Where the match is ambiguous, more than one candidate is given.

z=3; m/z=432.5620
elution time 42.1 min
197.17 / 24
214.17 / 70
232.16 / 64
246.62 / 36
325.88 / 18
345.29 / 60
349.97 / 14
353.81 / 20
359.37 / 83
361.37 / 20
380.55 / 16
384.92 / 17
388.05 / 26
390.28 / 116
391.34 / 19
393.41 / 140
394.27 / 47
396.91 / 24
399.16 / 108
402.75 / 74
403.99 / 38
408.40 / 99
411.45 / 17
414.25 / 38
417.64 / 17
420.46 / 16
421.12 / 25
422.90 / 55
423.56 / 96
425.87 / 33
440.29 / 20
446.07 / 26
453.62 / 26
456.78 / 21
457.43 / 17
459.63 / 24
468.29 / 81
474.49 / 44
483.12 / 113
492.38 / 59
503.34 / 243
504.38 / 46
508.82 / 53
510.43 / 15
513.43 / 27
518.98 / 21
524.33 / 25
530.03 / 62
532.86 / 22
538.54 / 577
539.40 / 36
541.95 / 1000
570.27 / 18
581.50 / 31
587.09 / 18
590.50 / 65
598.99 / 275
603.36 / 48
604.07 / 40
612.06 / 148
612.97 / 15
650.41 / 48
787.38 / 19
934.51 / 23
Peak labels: 197.17 = b2-NH3, 232.16 = y2, 345.29 = y3, 361.37 = b3, 402.75 = b7^2+, 468.29 = y8^2+, 492.38 = y4, 541.95 = y9^2+, 598.99 = y10^2+
Assignment: VNFEKGEFIGR (confident)
Calculated mass: 1294.6670 Da; Mass error: -2.2 ppm; Bond coverage: 6 of 10; Residues whose order the peaks leave open: E4-E7, G10-R11

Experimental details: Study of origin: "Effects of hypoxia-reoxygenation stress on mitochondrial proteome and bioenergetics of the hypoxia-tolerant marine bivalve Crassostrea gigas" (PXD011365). The material is from Magallana gigas. Conditions of this sample: material: gill mitochondria. Digestion protease: trypsin. Method used for fragmentation: CID. Low-resolution MS/MS; allow 0.5 m/z on fragment masses.